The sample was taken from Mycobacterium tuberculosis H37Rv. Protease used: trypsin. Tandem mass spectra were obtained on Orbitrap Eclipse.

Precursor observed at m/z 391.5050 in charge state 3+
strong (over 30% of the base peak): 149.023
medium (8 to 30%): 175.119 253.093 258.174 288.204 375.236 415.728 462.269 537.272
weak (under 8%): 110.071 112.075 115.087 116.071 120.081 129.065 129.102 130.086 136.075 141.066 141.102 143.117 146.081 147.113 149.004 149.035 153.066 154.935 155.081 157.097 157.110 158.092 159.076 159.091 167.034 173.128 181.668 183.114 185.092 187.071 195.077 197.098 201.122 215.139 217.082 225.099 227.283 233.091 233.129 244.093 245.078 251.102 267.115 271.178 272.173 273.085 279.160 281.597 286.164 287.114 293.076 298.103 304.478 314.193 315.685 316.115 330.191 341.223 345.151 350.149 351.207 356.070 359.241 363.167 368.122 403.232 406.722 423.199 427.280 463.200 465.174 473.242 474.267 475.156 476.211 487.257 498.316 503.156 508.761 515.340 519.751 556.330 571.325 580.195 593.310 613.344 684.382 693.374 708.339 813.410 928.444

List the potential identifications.
DPDHDMSSLR (prob. 0.99)

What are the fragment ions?
m/z 175.119: y1
m/z 288.204: y2
m/z 375.236: y3
m/z 462.269: y4
m/z 593.310: y5
m/z 708.339: y6
m/z 423.199: y7^2
m/z 465.174: b4
m/z 233.091: b4^2
m/z 580.195: b5
m/z 157.110: y1-18
m/z 158.092: y1-17
m/z 271.178: y2-17
m/z 195.077: b2-18
m/z 281.597: b5-18^2
m/z 185.092: a2
m/z 350.149: int. PDH
m/z 368.122: int. DHD
m/z 110.071: imm H

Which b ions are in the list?
b4 and b5.

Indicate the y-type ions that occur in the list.
y1, y2, y3, y4, y5, y6 and y7.